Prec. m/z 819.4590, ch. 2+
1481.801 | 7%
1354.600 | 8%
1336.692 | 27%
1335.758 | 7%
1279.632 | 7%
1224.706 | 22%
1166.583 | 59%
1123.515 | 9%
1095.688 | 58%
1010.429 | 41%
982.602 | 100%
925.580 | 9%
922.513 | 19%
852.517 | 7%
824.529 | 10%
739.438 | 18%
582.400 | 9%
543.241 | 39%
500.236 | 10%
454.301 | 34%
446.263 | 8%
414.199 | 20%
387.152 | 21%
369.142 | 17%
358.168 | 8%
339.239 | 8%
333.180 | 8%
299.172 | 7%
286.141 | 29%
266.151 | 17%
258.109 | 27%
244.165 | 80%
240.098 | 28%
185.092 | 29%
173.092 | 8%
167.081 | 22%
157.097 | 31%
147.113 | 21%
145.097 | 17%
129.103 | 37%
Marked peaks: 147.113 = y1; 244.165 = y2; 454.301 = y4; 582.400 = y5; 824.529 = y7; 925.580 = y8; 982.602 = y9; 1095.688 = y10; 1224.706 = y11; 1481.801 = y13; 157.097 = b1; 286.141 = b2; 414.199 = b3; 543.241 = b4; 339.239 = y3-H2O; 1335.758 = y12-NH3; 1166.583 = b10-H2O; 129.103 = a1; 240.098 = int(EQ-H2O); 258.109 = int(EQ); 369.142 = int(EQE-H2O); 387.152 = int(EQE); 500.236 = int(EQEL)
Candidate: (+43.01)-IEQELGTEIKPIPK
Confidence in the match: good
Close rivals: none in contention
Mods: carbamylation on the N-terminus
Calculated monoisotopic mass: 1636.9036 Da
Neutral mass: 1636.903 Da
Order not shown by the fragments: E8-I9, P11-I12

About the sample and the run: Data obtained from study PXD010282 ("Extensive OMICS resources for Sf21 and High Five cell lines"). Species in the dataset: Spodoptera frugiperda and Trichoplusia ni. Proteins were cut into peptides with trypsin. Where isotope peaks gave a fragment's charge, it was converted to its singly charged m/z.